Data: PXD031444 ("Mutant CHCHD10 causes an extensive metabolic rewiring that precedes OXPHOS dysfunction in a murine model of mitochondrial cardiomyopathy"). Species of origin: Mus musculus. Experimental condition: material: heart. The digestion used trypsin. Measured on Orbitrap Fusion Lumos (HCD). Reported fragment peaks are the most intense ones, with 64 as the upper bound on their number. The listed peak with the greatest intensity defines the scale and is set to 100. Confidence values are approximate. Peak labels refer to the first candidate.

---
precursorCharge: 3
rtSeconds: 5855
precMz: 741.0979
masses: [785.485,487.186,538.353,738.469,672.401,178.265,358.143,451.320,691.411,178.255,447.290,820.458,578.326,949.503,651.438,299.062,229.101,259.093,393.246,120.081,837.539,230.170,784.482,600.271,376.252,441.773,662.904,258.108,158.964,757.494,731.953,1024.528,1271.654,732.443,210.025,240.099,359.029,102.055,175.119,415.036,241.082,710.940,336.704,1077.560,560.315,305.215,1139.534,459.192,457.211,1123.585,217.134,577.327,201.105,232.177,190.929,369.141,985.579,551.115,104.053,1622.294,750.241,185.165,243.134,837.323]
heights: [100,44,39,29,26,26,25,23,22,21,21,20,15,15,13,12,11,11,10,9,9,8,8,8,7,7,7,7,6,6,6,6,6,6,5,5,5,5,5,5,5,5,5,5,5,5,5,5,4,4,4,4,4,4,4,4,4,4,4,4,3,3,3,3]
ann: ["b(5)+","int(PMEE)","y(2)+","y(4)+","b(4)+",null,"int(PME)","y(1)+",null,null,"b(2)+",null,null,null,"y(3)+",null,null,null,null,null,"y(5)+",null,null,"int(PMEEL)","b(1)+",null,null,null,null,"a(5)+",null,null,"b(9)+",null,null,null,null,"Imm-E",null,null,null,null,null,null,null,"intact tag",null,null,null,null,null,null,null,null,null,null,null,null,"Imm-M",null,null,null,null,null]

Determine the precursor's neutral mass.
2220.272 Da, calculated as (m/z − 1.00728) × 3.

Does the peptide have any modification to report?
Yes, it is modified: a TMTpro tag on the N-terminus and a TMTpro tag on K15.

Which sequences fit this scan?
- [TMTpro]-AAPQLPMEELVSLSK[TMTpro]	99%

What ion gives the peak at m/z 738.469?
m/z 738.469 is due to y(4)+, that is, the last 4 residues (SLSK), charge 1+.

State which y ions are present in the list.
y1, y2, y3, y4 and y5.

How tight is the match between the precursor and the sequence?
Calculated m/z: 741.0968; error: +1.5 ppm.